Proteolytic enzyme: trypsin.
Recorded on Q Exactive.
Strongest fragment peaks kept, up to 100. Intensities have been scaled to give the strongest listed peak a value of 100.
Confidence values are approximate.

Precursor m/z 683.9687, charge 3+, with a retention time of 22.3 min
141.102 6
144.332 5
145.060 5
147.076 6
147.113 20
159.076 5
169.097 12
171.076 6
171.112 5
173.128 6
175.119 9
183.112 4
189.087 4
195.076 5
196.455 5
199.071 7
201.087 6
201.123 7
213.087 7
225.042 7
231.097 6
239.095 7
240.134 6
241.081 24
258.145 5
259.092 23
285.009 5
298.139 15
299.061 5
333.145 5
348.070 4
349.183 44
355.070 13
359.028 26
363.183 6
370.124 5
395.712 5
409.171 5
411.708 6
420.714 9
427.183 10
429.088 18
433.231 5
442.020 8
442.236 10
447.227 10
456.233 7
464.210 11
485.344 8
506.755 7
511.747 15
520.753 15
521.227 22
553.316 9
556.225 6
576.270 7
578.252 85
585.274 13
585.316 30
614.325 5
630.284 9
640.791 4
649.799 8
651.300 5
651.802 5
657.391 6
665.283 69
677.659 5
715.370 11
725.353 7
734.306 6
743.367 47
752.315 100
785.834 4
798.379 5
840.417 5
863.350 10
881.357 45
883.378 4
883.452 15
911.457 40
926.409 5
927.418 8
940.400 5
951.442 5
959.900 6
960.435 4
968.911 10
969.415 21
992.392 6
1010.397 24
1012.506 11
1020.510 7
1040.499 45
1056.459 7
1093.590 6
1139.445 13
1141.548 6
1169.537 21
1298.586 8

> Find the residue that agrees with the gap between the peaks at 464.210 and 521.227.
gap=57.017; residue=glycine (G); residue mass=57.021

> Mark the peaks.
y1 +R = 175.119, y3 +SS = 349.183, y4 +D = 464.210, y5 +G = 521.227, y6 +G = 578.252, y7 +S = 665.283, y7²⁺ = 333.145, y8 +S = 752.315, y9 +E = 881.357, y10 +E = 1010.397, y11 +E = 1139.445, y18²⁺ = 940.400, y19²⁺ +G = 968.911, b2 +LG = 171.112, b6 = 614.325, b7 +E = 743.367, b8 +P = 840.417, b8²⁺ = 420.714, b9 +A = 911.457, b9²⁺ = 456.233, b10 +E = 1040.499, b10²⁺ = 520.753, b11 +E = 1169.537, b11²⁺ = 585.274, b12 +E = 1298.586, b12²⁺ = 649.799, y8-H2O = 734.306, y9-H2O = 863.350, y10-H2O = 992.392, y19-H2O²⁺ = 959.900, b7-H2O = 725.353, b7-H2O²⁺ = 363.183, b8-H2O²⁺ = 411.708, b9-H2O²⁺ = 447.227, b10-H2O²⁺ = 511.747, b11-H2O²⁺ = 576.270, b12-H2O²⁺ = 640.791, a7 = 715.370, a10 = 1012.506, a11 = 1141.548, int. PA-CO = 141.102, int. SG = 145.060, int. GT = 159.076, int. PA = 169.097, int. AE = 201.087, int. EE-CO = 231.097, int. EE-H2O = 241.081, int. EE = 259.092, int. EPA = 298.139, int. EEPA = 427.183, int. PAEEE = 556.225, y19²⁺+i = 969.415

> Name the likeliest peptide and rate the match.
LGTGREEPAEEESSGGDSSR (prob. 99%)

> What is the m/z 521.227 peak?
That peak, m/z 521.227, is y5: the last 5 residues (GDSSR), charge 1+.

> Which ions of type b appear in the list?
b2, b6, b7, b8, b9, b10, b11 and b12.

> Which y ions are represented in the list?
y1, y3, y4, y5, y6, y7, y8, y9, y10, y11, y18 and y19.